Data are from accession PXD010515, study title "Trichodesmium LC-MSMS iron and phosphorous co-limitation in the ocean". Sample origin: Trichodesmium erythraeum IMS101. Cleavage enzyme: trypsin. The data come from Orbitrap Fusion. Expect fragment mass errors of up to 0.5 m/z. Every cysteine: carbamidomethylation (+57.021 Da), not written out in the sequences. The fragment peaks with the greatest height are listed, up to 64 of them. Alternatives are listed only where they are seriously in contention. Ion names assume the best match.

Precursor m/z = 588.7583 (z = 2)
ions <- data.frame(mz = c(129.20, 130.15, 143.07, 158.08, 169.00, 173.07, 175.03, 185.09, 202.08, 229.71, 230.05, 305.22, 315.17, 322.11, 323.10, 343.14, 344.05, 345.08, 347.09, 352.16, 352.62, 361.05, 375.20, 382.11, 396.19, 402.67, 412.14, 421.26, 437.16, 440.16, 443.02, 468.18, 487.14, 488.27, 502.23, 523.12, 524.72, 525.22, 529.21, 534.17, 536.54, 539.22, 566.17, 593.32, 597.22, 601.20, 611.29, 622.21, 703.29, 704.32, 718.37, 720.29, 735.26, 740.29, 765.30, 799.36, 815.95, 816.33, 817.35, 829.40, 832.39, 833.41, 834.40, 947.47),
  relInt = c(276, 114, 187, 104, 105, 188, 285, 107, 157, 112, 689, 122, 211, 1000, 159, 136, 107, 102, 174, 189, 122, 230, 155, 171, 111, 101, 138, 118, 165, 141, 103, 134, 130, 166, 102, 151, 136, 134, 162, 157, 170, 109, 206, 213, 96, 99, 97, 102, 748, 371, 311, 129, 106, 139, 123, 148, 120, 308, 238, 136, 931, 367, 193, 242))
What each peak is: {"y1 +R": 175.03, "y2 +F": 322.11, "y3 +D": 437.16, "y4 +E": 566.17, "y5 +H": 703.29, "y5^2+": 352.16, "y6 +L": 816.33, "y7 +M": 947.47, "b2 +ND": 230.05, "b3 +M": 361.05, "b5 +LH": 611.29, "b6 +E": 740.29, "a2": 202.08, "b3-H2O or y5-H2O^2+": 343.14, "y5 isotope": 704.32}
Proposed sequence: NDMLHEDFR
Estimated confidence: near certain
Formula: C49H73N15O17S; Monoisotopic mass: 1175.5030 Da; Backbone bonds with an ion: 7 of 8; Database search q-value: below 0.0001; Protein: Glycosyl transferase, family 2 (Tery_3434, Q10YZ7); Location: 177-185; Stretches of unproven order: N1-D2